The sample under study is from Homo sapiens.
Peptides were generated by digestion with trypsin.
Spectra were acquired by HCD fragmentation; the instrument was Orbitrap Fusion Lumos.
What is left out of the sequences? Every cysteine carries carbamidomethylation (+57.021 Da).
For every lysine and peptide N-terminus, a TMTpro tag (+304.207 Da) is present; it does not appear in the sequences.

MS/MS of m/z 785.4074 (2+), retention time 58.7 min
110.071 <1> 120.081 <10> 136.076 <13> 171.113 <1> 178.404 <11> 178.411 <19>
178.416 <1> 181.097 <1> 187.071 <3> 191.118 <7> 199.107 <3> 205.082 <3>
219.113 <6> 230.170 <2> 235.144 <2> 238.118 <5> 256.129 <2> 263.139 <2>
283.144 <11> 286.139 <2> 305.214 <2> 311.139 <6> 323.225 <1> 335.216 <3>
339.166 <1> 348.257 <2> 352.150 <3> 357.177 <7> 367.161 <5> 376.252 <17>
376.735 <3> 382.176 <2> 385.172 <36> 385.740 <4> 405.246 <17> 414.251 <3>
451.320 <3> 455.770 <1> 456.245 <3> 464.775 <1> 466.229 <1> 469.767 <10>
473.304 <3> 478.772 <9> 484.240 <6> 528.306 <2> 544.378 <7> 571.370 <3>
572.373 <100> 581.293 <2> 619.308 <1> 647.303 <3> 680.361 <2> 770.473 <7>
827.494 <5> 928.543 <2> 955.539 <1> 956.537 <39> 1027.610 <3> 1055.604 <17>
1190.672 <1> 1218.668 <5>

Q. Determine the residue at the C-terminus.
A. D, that is, aspartate.

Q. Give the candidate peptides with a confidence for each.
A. APVPTGEVYFAD
Match confidence: 99%
Alternative assignments: none found

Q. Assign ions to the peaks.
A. 205.082: y2, 352.150: y3, 376.252: b1, 473.304: b2, 572.373: b3, 770.473: b5, 827.494: b6, 956.537: b7, 1055.604: b8, 1218.668: b9, 187.071: y2-H2O, 348.257: a1, 544.378: a3, 928.543: a7, 1027.610: a8, 1190.672: a9, 171.113: PT-CO internal, 181.097: PT-H2O internal, 191.118: FA-CO internal, 199.107: PT internal, 219.113: FA internal, 235.144: VY-CO internal, 238.118: PTG-H2O internal, 256.129: PTG internal, 263.139: VY internal, 283.144: YF-CO internal, 286.139: GEV internal, 311.139: YF internal, 382.176: YFA internal, 385.172: PTGE internal, 484.240: PTGEV internal, 581.293: PVPTGE internal, 647.303: PTGEVY internal, 120.081: Imm-F, 136.076: Imm-Y, 305.214: cleaved tag

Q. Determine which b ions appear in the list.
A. b1, b2, b3, b5, b6, b7, b8 and b9.